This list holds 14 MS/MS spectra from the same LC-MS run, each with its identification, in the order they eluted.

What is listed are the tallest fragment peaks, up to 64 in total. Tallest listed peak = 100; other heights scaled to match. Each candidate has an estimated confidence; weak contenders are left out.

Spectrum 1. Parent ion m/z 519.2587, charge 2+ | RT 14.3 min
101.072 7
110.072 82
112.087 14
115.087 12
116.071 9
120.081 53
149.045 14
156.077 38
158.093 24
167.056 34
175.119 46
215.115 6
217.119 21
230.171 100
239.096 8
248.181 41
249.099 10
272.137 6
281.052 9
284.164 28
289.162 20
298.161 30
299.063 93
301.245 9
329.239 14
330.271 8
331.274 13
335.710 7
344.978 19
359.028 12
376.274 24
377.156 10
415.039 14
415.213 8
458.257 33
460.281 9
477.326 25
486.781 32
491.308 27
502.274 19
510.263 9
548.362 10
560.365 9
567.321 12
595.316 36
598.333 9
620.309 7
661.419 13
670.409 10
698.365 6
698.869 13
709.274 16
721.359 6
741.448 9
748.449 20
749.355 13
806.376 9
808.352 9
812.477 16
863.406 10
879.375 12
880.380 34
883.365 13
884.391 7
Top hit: (+229.16)-VMC(+57.02)EGGR
How sure: 90%
Molecular formula: C38[13C]4H73N12[15N]O13S2; Calculated mass: 1036.4997 Da; Matched intensity: 24%; Order not shown by the fragments: none
What each peak is: 175.119 y1; 289.162 y3; 709.274 y6; 329.239 b1; 460.281 b2; 620.309 b3; 749.355 b4; 806.376 b5; 863.406 b6; 158.093 y1-NH3; 215.115 y2-NH3; 272.137 y3-NH3; 301.245 a1; 721.359 a4; 112.087 imm R-NH3; 230.171 whole tag

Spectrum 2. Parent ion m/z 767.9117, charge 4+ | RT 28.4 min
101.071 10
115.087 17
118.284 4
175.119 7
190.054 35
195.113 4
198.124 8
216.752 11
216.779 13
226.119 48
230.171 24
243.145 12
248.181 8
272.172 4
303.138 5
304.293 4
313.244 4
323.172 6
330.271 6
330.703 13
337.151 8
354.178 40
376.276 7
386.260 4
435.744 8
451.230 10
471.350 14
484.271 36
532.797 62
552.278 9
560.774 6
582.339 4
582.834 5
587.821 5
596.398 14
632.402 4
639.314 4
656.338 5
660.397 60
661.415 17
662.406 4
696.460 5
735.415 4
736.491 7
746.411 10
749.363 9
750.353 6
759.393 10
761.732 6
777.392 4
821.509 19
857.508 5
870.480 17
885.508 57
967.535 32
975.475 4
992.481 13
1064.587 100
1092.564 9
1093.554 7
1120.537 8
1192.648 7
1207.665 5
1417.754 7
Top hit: (+42.01)-M(+15.99)LK(+229.16)PQPPQQTSQPQQPPPTQQAVAR
How sure: 90%
Molecular formula: C130[13C]4H219N38[15N]O41S; Calculated mass: 3067.6076 Da; Matched intensity: 75%; Order not shown by the fragments: P4-Q5, P6-Q8, Q9-Q12, P13-Q14, P18-A24
What each peak is: 175.119 y1; 870.480 y8; 435.744 y8 2+; 967.535 y9; 484.271 y9 2+; 1064.587 y10; 532.797 y10 2+; 1192.648 y11; 1417.754 y13; 1092.564 y20 2+; 190.054 b1; 303.138 b2; 660.397 b3; 330.703 b3 2+; 885.508 b5; 1207.665 b8; 587.821 y11-H2O 2+; 596.398 b3-CH4SO; 821.509 b5-CH4SO; 632.402 a3; 857.508 a5; 195.113 PP internal; 198.124 PQ-CO internal; 226.119 PQ internal; 323.172 PQP internal; 354.178 PQQ internal; 451.230 QPPQ internal; 471.350 LK(+229.16) internal; 552.278 PPQQT internal; 639.314 PPQQTS internal; 696.460 LK(+229.16)PQ internal; 101.071 imm Q; 230.171 whole tag

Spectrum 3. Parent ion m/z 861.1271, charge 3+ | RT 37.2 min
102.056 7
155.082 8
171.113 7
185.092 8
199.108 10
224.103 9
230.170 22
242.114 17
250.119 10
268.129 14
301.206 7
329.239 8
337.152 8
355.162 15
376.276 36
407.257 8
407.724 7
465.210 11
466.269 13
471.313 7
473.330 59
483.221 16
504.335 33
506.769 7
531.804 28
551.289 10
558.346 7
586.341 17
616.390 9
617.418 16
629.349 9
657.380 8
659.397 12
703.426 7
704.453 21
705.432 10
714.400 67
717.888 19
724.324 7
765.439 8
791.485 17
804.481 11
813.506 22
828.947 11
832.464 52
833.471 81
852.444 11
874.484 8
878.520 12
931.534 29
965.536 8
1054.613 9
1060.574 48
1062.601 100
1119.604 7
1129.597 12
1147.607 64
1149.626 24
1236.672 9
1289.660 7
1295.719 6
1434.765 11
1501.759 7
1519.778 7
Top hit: (+229.16)-VSISSEVESPTSSPSSSSLQK(+229.16)
How sure: 99%
Molecular formula: C103[13C]8H187N25[15N]2O42; Calculated mass: 2580.3536 Da; Matched intensity: 53%; Order not shown by the fragments: S2-S4, P10-T11, P14-S15
What each peak is: 376.276 y1; 504.335 y2; 617.418 y3; 704.453 y4; 791.485 y5; 878.520 y6; 1062.601 y8; 531.804 y8 2+; 1149.626 y9; 1236.672 y10; 1434.765 y12; 717.888 y12 2+; 329.239 b1; 616.390 b4; 703.426 b5; 832.464 b6; 931.534 b7; 1060.574 b8; 1147.607 b9; 1519.778 b13; 1129.597 b9-H2O; 1501.759 b13-H2O; 171.113 PT-CO internal; 185.092 SP internal; 199.108 PT internal; 102.056 imm E; 230.170 whole tag

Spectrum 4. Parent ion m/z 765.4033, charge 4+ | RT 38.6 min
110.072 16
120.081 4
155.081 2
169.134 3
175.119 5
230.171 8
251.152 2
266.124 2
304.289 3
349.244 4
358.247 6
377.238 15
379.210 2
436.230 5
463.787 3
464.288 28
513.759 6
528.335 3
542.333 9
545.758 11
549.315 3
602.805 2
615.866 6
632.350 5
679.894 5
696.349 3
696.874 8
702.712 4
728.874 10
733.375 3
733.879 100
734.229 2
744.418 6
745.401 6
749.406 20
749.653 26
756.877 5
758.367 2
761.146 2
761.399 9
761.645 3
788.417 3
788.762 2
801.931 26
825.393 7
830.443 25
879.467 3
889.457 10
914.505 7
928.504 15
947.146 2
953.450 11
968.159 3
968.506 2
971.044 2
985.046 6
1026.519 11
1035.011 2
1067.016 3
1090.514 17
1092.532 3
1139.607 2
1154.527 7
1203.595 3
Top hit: (+229.16)-QK(+229.16)PDGVFQEDGPVIHQEM(+15.99)IGGFR
How sure: 99%
Molecular formula: C130[13C]8H214N34[15N]2O40S; Calculated mass: 3057.5748 Da; Matched intensity: 66%; Order not shown by the fragments: Q1-K2, P3-D4, G5-V6, P12-V13, G21-F22
What each peak is: 175.119 y1; 379.210 y3; 436.230 y4; 549.315 y5; 696.349 y6; 825.393 y7; 953.450 y8; 1090.514 y9; 545.758 y9 2+; 1203.595 y10; 728.874 y13 2+; 358.247 b2 2+; 464.288 b4 2+; 542.333 b6 2+; 615.866 b7 2+; 679.894 b8 2+; 744.418 b9 2+; 801.931 b10 2+; 830.443 b11 2+; 928.504 b13 2+; 985.046 b14 2+; 702.712 b15 3+; 745.401 b16 3+; 788.417 b17 3+; 632.350 y6-CH4SO; 761.399 y7-CH4SO; 889.457 y8-CH4SO; 1026.519 y9-CH4SO; 513.759 y9-CH4SO 2+; 696.874 y13-CH4SO 2+; 349.244 b2-H2O 2+; 749.406 prec-CH4SO 4+; 761.146 prec-NH3 4+; 155.081 GP internal; 251.152 IH internal; 266.124 HQ internal; 110.072 imm H; 120.081 imm F; 230.171 whole tag; 749.653 prec-CH4SO 4+ 13C

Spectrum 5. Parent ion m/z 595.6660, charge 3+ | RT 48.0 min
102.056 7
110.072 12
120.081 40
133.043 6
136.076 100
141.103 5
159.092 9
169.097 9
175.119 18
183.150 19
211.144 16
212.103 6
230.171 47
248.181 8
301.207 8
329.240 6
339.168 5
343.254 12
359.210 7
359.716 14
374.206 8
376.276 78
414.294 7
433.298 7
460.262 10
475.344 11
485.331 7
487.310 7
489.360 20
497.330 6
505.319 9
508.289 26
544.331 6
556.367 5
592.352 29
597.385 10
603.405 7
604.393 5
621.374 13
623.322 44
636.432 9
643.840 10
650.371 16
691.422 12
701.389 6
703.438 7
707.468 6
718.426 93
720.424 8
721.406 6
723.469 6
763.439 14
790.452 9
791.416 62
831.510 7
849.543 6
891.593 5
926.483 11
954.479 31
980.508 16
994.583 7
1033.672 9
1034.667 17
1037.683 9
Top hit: (+229.16)-ETYPAYLPLYVAR
How sure: 99%
Molecular formula: C83[13C]4H130N17[15N]O22; Calculated mass: 1783.9712 Da; Matched intensity: 53%; Order not shown by the fragments: P4-A5, Y10-A12
What each peak is: 175.119 y1; 508.289 y4; 621.374 y5; 718.426 y6; 359.716 y6 2+; 831.510 y7; 994.583 y8; 359.210 b1; 460.262 b2; 623.322 b3; 791.416 b5; 954.479 b6; 926.483 a6; 141.103 PA-CO internal; 169.097 PA internal; 183.150 LP-CO internal; 211.144 LP internal; 374.206 YLP internal; 102.056 imm E; 136.076 imm Y; 230.171 whole tag
Probably co-isolated: (+229.16)-ALAAFLK(+229.16)/2 at m/z 596.40, with 376.276 y1; 414.294 b2; 485.331 b3; 489.360 y2; 556.367 b4; 636.432 y3; 703.438 b5; 707.468 y4; 891.593 y6

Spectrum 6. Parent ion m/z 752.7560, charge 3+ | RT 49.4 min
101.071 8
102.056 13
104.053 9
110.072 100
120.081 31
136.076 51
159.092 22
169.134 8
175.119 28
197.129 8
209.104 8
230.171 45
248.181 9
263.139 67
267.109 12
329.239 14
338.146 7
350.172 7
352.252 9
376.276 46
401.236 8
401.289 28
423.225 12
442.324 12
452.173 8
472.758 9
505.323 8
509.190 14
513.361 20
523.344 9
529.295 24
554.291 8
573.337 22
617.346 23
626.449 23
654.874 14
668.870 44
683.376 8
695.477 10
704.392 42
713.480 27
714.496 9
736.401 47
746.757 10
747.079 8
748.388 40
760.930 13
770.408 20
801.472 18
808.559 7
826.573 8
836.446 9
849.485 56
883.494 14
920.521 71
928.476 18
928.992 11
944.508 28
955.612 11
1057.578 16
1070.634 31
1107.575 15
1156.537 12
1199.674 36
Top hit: (+229.16)-VLALSLEDEHALYGDIIR
How sure: 99%
Molecular formula: C99[13C]4H167N24[15N]O31; Calculated mass: 2255.2364 Da; Matched intensity: 60%; Order not shown by the fragments: L6-E7, G14-D15
What each peak is: 175.119 y1; 401.289 y3; 573.337 y5; 736.401 y6; 849.485 y7; 920.521 y8; 1057.578 y9; 529.295 y9 2+; 329.239 b1; 442.324 b2; 513.361 b3; 626.449 b4; 713.480 b5; 955.612 b7; 1070.634 b8; 1199.674 b9; 668.870 b10 2+; 704.392 b11 2+; 760.930 b12 2+; 808.559 b6-H2O; 746.757 prec-H2O 3+; 747.079 prec-NH3 3+; 209.104 HA internal; 267.109 EH internal; 338.146 EHA internal; 102.056 imm E; 110.072 imm H; 136.076 imm Y; 230.171 whole tag

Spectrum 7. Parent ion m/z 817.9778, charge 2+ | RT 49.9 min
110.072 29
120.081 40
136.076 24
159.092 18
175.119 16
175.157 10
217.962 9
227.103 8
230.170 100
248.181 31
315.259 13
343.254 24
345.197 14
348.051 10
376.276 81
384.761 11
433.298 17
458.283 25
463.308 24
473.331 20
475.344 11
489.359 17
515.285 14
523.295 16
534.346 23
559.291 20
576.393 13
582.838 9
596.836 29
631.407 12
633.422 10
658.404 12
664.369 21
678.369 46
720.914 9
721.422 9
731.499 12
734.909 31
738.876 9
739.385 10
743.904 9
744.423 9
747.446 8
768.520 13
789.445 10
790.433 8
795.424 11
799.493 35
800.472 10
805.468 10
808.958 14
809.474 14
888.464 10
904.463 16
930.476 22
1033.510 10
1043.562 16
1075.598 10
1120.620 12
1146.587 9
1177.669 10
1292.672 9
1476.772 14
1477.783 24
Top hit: (+229.16)-IDMSLDEIIK(+229.16)
How sure: 99%
Molecular formula: C67[13C]8H129N13[15N]2O22S; Calculated mass: 1633.9366 Da; Matched intensity: 31%; Order not shown by the fragments: M3-L5
What each peak is: 376.276 y1; 489.359 y2; 731.499 y4; 1177.669 y8; 1292.672 y9; 343.254 b1; 458.283 b2; 789.445 b5; 904.463 b6; 1033.510 b7; 1146.587 b8; 315.259 a1; 808.958 prec-H2O 2+; 809.474 prec-NH3 2+; 230.170 whole tag

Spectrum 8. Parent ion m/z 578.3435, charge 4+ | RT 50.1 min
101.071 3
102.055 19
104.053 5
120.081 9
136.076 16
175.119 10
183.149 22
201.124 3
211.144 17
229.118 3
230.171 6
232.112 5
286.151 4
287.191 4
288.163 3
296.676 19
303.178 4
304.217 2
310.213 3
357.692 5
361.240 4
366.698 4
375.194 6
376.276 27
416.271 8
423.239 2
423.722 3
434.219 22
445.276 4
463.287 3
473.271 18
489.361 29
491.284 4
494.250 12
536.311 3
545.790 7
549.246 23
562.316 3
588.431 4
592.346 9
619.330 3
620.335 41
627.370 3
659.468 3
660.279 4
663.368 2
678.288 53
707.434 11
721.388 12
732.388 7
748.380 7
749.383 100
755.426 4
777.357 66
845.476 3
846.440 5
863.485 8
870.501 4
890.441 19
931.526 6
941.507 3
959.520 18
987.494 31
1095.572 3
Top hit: (+229.16)-SVPNQPTTNEILQAVLK(+229.16)
How sure: 90%
Molecular formula: C97[13C]8H178N24[15N]2O31; Calculated mass: 2309.3360 Da; Matched intensity: 14%; Order not shown by the fragments: S1-V2, P3-N4, P6-Q13
What each peak is: 376.276 y1; 489.361 y2; 588.431 y3; 659.468 y4; 416.271 b2; 627.370 b4; 755.426 b5; 101.071 imm Q; 102.055 imm E; 230.171 whole tag
Probably co-isolated: (+229.16)-GWFEPLVEDMQR/3 at m/z 579.30, with 175.119 y1; 303.178 y2; 434.219 y3; 473.271 b2; 549.246 y4; 678.288 y5; 749.383 b4; 777.357 y6; 846.440 b5; 890.441 y7; 959.520 b6; 987.494 y8

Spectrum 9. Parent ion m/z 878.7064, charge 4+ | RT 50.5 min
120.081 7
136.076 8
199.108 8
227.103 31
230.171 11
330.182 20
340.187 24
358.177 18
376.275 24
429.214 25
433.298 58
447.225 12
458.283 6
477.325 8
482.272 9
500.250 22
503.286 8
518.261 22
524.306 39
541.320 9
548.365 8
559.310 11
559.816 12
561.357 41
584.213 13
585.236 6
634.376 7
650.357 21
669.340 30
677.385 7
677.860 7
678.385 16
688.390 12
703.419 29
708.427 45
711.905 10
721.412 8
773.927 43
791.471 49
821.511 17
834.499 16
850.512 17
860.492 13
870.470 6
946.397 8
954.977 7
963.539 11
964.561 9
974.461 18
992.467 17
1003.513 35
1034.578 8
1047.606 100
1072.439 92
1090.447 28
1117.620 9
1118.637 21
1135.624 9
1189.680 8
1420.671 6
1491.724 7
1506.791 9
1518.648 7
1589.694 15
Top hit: (+229.16)-GSLFSLEATLEEPPC(+57.02)NDPLVC(+57.02)LHPETK(+229.16)
How sure: 90%
Molecular formula: C149[13C]8H249N35[15N]2O49S2; Calculated mass: 3510.7780 Da; Matched intensity: 19%; Order not shown by the fragments: G1-F4, L10-E12, P14-D17, P18-H23, P24-E25
What each peak is: 376.275 y1; 477.325 y2; 703.419 y4; 711.905 y10 2+; 954.977 y14 2+; 1003.513 y15 2+; 669.340 y15 3+; 634.376 b4; 721.412 b5; 834.499 b6; 963.539 b7; 1034.578 b8; 1135.624 b9; 1506.791 b12; 1117.620 b9-H2O; 120.081 imm F; 230.171 whole tag

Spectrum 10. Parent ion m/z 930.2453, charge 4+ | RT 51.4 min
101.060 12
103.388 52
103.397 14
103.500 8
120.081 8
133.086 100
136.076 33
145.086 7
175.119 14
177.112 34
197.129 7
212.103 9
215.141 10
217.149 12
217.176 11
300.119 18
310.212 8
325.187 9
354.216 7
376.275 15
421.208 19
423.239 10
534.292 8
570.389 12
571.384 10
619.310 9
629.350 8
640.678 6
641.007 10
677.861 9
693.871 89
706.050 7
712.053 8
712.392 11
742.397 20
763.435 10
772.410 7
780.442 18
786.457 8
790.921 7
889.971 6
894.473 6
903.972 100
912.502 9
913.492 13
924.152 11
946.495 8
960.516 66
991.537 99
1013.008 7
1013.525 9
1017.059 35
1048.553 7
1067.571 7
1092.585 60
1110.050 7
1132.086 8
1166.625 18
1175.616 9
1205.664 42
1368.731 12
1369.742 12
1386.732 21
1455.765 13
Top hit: (+229.16)-INSQRPFNAEPPPELLTESYITPNPIFFTR
How sure: 99%
Molecular formula: C169[13C]4H262N41[15N]O49; Calculated mass: 3716.9405 Da; Matched intensity: 61%; Order not shown by the fragments: I1-A9, P13-E14, P23-N24, P25-F27, F28-T29
What each peak is: 175.119 y1; 423.239 y3; 780.442 y6; 991.537 y8; 1092.585 y9; 1205.664 y10; 1368.731 y11; 1455.765 y12; 1166.625 y20 2+; 629.350 b9 2+; 1386.732 b10; 693.871 b10 2+; 742.397 b11 2+; 790.921 b12 2+; 903.972 b14 2+; 960.516 b15 2+; 1017.059 b16 2+; 1067.571 b17 2+; 1175.616 b19 2+; 197.129 LT-H2O internal; 212.103 PN internal; 215.141 LT internal; 325.187 NPI internal; 421.208 EPPP internal; 534.292 PPPEL internal; 120.081 imm F; 136.076 imm Y; 1369.742 y11 13C

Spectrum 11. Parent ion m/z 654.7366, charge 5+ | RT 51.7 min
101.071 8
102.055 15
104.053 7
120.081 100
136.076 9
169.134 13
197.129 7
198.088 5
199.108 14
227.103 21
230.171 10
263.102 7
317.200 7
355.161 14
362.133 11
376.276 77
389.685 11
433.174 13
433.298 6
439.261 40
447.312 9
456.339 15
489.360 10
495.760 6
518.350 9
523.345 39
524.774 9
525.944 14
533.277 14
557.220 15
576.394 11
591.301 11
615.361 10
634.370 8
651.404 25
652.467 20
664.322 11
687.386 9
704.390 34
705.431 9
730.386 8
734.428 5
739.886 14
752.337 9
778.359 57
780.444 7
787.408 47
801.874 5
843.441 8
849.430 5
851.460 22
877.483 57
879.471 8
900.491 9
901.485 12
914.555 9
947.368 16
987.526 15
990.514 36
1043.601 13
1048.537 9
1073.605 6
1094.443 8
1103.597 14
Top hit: (+229.16)-SSEMNVLIPTEGGDFNEFPVPEQFK(+229.16)
How sure: 99%
Molecular formula: C142[13C]8H227N31[15N]2O46S; Calculated mass: 3268.6368 Da; Matched intensity: 49%; Order not shown by the fragments: S2-E3, V6-L7, P9-P21
What each peak is: 376.276 y1; 523.345 y2; 651.404 y3; 780.444 y4; 317.200 b1; 533.277 b3; 664.322 b4; 778.359 b5; 990.514 b7; 1103.597 b8; 634.370 y3-NH3; 169.134 PV-CO internal; 197.129 PV internal; 199.108 PT internal; 227.103 PE internal; 263.102 DF internal; 355.161 PEQ internal; 557.220 PTEGGD internal; 101.071 imm Q; 102.055 imm E; 104.053 imm M; 120.081 imm F; 230.171 whole tag

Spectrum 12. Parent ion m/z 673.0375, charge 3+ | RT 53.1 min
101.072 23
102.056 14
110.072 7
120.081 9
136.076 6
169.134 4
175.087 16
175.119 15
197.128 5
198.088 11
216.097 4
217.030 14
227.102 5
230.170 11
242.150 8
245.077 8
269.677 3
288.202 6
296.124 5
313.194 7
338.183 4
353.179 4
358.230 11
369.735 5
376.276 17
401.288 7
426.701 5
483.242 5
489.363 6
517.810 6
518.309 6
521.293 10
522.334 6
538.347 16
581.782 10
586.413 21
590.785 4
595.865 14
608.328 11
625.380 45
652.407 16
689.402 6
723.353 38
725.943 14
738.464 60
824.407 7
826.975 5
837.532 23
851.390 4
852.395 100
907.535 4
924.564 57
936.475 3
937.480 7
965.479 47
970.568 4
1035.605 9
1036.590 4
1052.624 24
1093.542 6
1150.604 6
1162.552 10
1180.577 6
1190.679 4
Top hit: (+229.16)-QYSDELQSVISHLLR
How sure: 99%
Molecular formula: C86[13C]4H146N23[15N]O28; Calculated mass: 2016.0843 Da; Matched intensity: 74%; Order not shown by the fragments: none
What each peak is: 175.119 y1; 288.202 y2; 401.288 y3; 538.347 y4; 269.677 y4 2+; 625.380 y5; 313.194 y5 2+; 738.464 y6; 369.735 y6 2+; 837.532 y7; 924.564 y8; 1052.624 y9; 358.230 b1; 521.293 b2; 608.328 b3; 723.353 b4; 852.395 b5; 965.479 b6; 1093.542 b7; 1180.577 b8; 907.535 y8-NH3; 1035.605 y9-NH3; 517.810 y9-H2O 2+; 1162.552 b8-H2O; 937.480 a6; 198.088 QS-H2O internal; 216.097 QS internal; 242.150 LQ internal; 245.077 DE internal; 338.183 ISH internal; 101.072 imm Q; 102.056 imm E; 110.072 imm H; 136.076 imm Y; 230.170 whole tag; 518.309 y9-H2O 2+ 13C

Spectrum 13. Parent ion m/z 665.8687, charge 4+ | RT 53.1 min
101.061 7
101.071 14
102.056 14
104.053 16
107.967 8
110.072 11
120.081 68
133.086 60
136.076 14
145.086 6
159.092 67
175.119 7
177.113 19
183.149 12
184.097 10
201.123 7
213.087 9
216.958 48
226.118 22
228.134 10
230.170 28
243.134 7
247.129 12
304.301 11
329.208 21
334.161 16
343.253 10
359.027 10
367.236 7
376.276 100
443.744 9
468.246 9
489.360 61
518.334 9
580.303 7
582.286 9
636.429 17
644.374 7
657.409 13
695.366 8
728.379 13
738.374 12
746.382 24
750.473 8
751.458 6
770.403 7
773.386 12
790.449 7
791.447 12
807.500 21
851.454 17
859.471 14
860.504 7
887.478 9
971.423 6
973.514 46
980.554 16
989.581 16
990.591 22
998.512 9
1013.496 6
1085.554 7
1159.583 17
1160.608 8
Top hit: (+229.16)-VNESSLNWPQLENIGNFIK(+229.16)
How sure: 99%
Molecular formula: C115[13C]8H192N28[15N]2O35; Calculated mass: 2659.4375 Da; Matched intensity: 51%; Order not shown by the fragments: V1-S5, P9-I14
What each peak is: 376.276 y1; 489.360 y2; 636.429 y3; 750.473 y4; 807.500 y5; 746.382 b5; 859.471 b6; 973.514 b7; 1159.583 b8; 728.379 b5-H2O; 201.123 SL internal; 226.118 PQ internal; 228.134 LN internal; 243.134 LE internal; 468.246 PQLE internal; 582.286 PQLEN internal; 101.071 imm Q; 102.056 imm E; 120.081 imm F; 159.092 imm W; 230.170 whole tag

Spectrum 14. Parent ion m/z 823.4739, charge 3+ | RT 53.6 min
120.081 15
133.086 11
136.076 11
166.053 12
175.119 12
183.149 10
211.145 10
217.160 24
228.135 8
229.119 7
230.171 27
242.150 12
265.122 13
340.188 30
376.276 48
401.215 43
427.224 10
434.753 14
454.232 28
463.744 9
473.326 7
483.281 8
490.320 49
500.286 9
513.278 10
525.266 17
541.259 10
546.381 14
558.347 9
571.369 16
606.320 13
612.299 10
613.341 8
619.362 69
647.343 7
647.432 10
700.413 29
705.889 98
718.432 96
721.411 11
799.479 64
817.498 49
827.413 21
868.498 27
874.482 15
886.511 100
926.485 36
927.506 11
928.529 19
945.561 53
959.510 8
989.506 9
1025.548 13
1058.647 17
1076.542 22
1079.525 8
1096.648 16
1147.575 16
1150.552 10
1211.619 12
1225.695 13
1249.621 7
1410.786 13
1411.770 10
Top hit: (+229.16)-ELVEVSPLENAIQVVENK(+229.16)
How sure: 99%
Molecular formula: C104[13C]8H188N24[15N]2O35; Calculated mass: 2467.3940 Da; Matched intensity: 58%; Order not shown by the fragments: E1-V3, P7-L8, N10-A11
What each peak is: 376.276 y1; 490.320 y2; 619.362 y3; 718.432 y4; 817.498 y5; 945.561 y6; 1058.647 y7; 571.369 b3; 700.413 b4; 799.479 b5; 886.511 b6; 1096.648 b8; 1225.695 b9; 1410.786 b11; 928.529 y6-NH3; 868.498 b6-H2O; 183.149 PL-CO internal; 211.145 PL internal; 228.135 QV internal; 229.119 VE internal; 242.150 IQ internal; 340.188 PLE internal; 454.232 PLEN internal; 525.266 PLENA internal; 230.171 whole tag

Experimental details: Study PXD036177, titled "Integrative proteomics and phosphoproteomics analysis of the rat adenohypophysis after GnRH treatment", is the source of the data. Organism of origin: Rattus norvegicus. The study asks how gonadotropin-releasing hormone (GnRH) stimulation changes protein abundance and protein phosphorylation in the rat adenohypophysis, in relation to FSH synthesis and secretion. Male rats received a GnRH analog (gonadorelin) or served as negative controls, three pooled replicates per group. Samples were TMT-labelled, combined, fractionated by high-pH HPLC and analysed for the proteome and an IMAC-enriched phosphoproteome. Sample conditions: material: adenohypophysis; multiplexed conditions: negative control and GnRH (gonadorelin) treated. Protease used: trypsin. Which instrument and fragmentation? Q Exactive HF and HCD.